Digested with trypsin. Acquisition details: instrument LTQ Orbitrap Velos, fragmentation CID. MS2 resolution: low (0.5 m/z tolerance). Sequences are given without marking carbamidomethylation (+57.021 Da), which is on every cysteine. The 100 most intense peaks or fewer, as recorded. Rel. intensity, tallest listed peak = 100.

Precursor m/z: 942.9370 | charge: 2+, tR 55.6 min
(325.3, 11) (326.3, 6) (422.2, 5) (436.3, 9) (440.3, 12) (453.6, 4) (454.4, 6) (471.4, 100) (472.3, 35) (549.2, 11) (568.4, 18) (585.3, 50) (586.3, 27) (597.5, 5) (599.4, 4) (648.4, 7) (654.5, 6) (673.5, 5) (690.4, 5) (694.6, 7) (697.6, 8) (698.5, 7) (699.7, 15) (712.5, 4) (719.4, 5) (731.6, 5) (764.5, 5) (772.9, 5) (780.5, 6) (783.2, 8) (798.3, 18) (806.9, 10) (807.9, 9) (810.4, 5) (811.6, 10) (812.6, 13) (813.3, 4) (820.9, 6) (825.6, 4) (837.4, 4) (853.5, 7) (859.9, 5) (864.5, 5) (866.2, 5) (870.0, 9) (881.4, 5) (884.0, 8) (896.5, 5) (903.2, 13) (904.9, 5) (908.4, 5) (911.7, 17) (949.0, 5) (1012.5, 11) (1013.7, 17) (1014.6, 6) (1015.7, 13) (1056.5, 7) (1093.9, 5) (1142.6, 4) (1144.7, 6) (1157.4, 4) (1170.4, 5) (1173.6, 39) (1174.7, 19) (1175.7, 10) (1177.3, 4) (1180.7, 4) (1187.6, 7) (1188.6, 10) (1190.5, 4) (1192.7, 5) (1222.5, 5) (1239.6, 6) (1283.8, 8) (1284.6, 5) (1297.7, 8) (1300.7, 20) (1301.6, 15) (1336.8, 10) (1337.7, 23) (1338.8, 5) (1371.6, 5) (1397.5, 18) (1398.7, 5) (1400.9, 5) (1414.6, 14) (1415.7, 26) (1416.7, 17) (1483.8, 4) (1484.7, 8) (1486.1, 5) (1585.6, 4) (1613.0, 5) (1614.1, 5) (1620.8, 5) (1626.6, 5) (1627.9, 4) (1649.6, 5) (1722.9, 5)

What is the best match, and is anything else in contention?
LCQM[Oxidation]YCSDLLNPNLK (99%)

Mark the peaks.
454.4	y(4)-NH3
471.4	y(4)
472.3	y(4) M+1
549.2	b(4)
568.4	y(5)-NH3
585.3	y(5)
712.5	b(5)
811.6	y(7)
1013.7	y(9)
1014.6	y(9) M+1
1056.5	b(8)-H2O
1170.4	b(9)-NH3
1173.6	y(10)
1174.7	y(10) M+1
1187.6	b(9)
1300.7	b(10)
1301.6	b(10) M+1
1336.8	y(11)
1397.5	b(11)-NH3
1398.7	b(11)-NH3 M+1
1414.6	b(11)

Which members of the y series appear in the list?
y4, y5, y7, y9, y10 and y11.

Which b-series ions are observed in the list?
b4, b5, b9, b10 and b11.